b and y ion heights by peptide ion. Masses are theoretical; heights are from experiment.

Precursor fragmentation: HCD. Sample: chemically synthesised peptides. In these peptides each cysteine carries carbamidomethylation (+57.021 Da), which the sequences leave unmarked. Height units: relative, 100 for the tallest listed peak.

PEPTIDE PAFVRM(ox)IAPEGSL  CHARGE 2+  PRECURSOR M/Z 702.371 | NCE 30
132.102 Th, 18 <y1>
169.097 Th, 7 <b2>
219.134 Th, 25 <y2>
276.155 Th, 8 <y3>
316.166 Th, 2 <b3>
359.689 Th, 1 <b6^2>
405.198 Th, 3 <y4>
415.234 Th, 2 <b4>
416.231 Th, 5 <b7^2>
451.749 Th, 15 <b8^2>
502.251 Th, 100 <y5>
564.797 Th, 8 <b10^2>
571.335 Th, 3 <b5>
573.288 Th, 20 <y6>
593.308 Th, 7 <b11^2>
636.824 Th, 6 <b12^2>
718.370 Th, 3 <b6>
831.455 Th, 15 <b7>
902.492 Th, 88 <b8>
989.508 Th, 4 <y9>
1128.587 Th, 8 <b10>
1185.609 Th, 7 <b11>
1272.641 Th, 3 <b12>

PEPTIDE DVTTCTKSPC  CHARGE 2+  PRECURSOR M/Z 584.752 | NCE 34
179.048 Th, 54 <y1>
215.103 Th, 49 <b2>
276.101 Th, 100 <y2>
316.150 Th, 18 <b3>
363.133 Th, 31 <y3>
376.657 Th, 8 <y6^2>
417.198 Th, 3 <b4>
427.181 Th, 4 <y7^2>
477.705 Th, 3 <y8^2>
491.228 Th, 22 <y4>
592.276 Th, 28 <y5>
678.276 Th, 1 <b6>
752.307 Th, 22 <y6>
853.354 Th, 11 <y7>
893.403 Th, 9 <b8>
954.402 Th, 9 <y8>

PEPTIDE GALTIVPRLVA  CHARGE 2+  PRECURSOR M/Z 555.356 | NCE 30
129.066 Th, 3 <b2>
189.123 Th, 2 <y2>
242.150 Th, 18 <b3>
327.719 Th, 1 <y6^2>
343.198 Th, 24 <b4>
456.282 Th, 5 <b5>
458.309 Th, 2 <y4>
555.361 Th, 100 <y5>
654.430 Th, 75 <y6>
767.514 Th, 57 <y7>
868.561 Th, 47 <y8>
921.588 Th, 3 <b9>
981.646 Th, 3 <y9>

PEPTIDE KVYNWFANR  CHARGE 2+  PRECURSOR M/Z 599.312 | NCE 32
175.119 Th, 11 <y1>
228.171 Th, 7 <b2>
289.162 Th, 4 <y2>
360.199 Th, 8 <y3>
391.234 Th, 4 <b3>
507.267 Th, 21 <y4>
691.356 Th, 2 <b5>
693.347 Th, 29 <y5>
807.390 Th, 32 <y6>
970.453 Th, 100 <y7>
1069.521 Th, 34 <y8>

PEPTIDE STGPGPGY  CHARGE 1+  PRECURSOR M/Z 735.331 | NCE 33
239.103 Th, 4 <y2>
246.108 Th, 1 <b3>
336.155 Th, 100 <y3>
343.161 Th, 2 <b4>
393.177 Th, 22 <y4>
400.183 Th, 4 <b5>
490.230 Th, 89 <y5>
547.251 Th, 54 <y6>
554.257 Th, 3 <b7>
648.299 Th, 2 <y7>

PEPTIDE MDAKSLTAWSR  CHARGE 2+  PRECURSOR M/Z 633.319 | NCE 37
175.119 Th, 12 <y1>
247.075 Th, 23 <b2>
262.151 Th, 2 <y2>
318.112 Th, 6 <b3>
448.230 Th, 5 <y3>
474.767 Th, 6 <y8^2>
510.285 Th, 4 <y9^2>
519.267 Th, 10 <y4>
533.239 Th, 7 <b5>
620.315 Th, 28 <y5>
646.323 Th, 7 <b6>
733.399 Th, 22 <y6>
820.431 Th, 100 <y7>
948.526 Th, 14 <y8>
1019.563 Th, 9 <y9>
1134.590 Th, 5 <y10>

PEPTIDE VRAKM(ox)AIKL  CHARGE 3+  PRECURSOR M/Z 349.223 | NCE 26
132.102 Th, 45 <y1>
228.158 Th, 10 <b4^2>
256.177 Th, 19 <b2>
260.197 Th, 42 <y2>
296.180 Th, 8 <y5^2>
301.676 Th, 10 <b5^2>
327.214 Th, 12 <b3>
337.194 Th, 21 <b6^2>
360.228 Th, 2 <y6^2>
373.281 Th, 17 <y3>
393.736 Th, 23 <b7^2>
395.746 Th, 2 <y7^2>
444.318 Th, 33 <y4>
455.309 Th, 100 <b4>
457.784 Th, 35 <b8^2>
473.797 Th, 11 <y8^2>
591.353 Th, 10 <y5>
602.344 Th, 6 <b5>
673.381 Th, 13 <b6>
786.465 Th, 31 <b7>

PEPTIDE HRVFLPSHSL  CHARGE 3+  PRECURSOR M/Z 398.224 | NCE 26
110.071 Th, 100 <H immonium>
132.102 Th, 28 <y1>
147.587 Th, 6 <b2^2>
197.121 Th, 9 <b3^2>
219.134 Th, 57 <y2>
270.656 Th, 100 <b4^2>
294.167 Th, 15 <b2>
327.198 Th, 98 <b5^2>
356.193 Th, 28 <y3>
375.724 Th, 23 <b6^2>
393.236 Th, 13 <b3>
419.240 Th, 45 <b7^2>
443.225 Th, 17 <y4>
487.770 Th, 26 <b8^2>
528.303 Th, 6 <y9^2>
531.286 Th, 19 <b9^2>
653.388 Th, 66 <b5>
837.473 Th, 34 <b7>

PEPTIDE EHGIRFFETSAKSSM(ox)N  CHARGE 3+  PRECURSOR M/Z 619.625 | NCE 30
133.061 Th, 34 <y1>
267.109 Th, 68 <b2>
280.096 Th, 13 <y2>
297.161 Th, 4 <b5^2>
324.130 Th, 7 <b3>
367.128 Th, 6 <y3>
370.696 Th, 3 <b6^2>
437.214 Th, 2 <b4>
444.230 Th, 10 <b7^2>
454.160 Th, 7 <y4>
508.751 Th, 12 <b8^2>
559.275 Th, 7 <b9^2>
582.255 Th, 13 <y5>
602.791 Th, 3 <b10^2>
638.309 Th, 3 <b11^2>
653.292 Th, 18 <y6>
710.830 Th, 10 <y12^2>
740.324 Th, 26 <y7>
745.873 Th, 4 <b13^2>
767.372 Th, 8 <y13^2>
789.389 Th, 3 <b14^2>
795.883 Th, 100 <y14^2>
841.372 Th, 22 <y8>
862.907 Th, 4 <b15^2>
864.412 Th, 2 <y15^2>
887.452 Th, 3 <b7>
970.415 Th, 6 <y9>
1016.495 Th, 5 <b8>
1275.612 Th, 3 <b11>

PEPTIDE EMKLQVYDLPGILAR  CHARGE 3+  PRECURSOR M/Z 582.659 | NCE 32
175.119 Th, 5 <y1>
246.156 Th, 2 <y2>
313.703 Th, 42 <y6^2>
359.240 Th, 7 <y3>
370.245 Th, 3 <y7^2>
472.324 Th, 5 <y4>
502.269 Th, 4 <b4>
529.346 Th, 28 <y5>
626.398 Th, 100 <y6>
630.328 Th, 4 <b5>
694.368 Th, 2 <b12^2>
729.396 Th, 6 <b6>
739.482 Th, 7 <y7>
854.509 Th, 12 <y8>
1007.487 Th, 15 <b8>
1017.573 Th, 4 <y9>
1120.571 Th, 2 <b9>

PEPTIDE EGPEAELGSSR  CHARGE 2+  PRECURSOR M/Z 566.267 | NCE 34
175.119 Th, 8 <y1>
187.071 Th, 3 <b2>
262.151 Th, 7 <y2>
284.124 Th, 10 <b3>
349.183 Th, 9 <y3>
406.204 Th, 68 <y4>
413.167 Th, 2 <b4>
473.235 Th, 42 <y9^2>
484.204 Th, 3 <b5>
501.746 Th, 2 <y10^2>
519.289 Th, 76 <y5>
648.331 Th, 98 <y6>
719.368 Th, 100 <y7>
848.411 Th, 34 <y8>
945.464 Th, 10 <y9>
1002.485 Th, 3 <y10>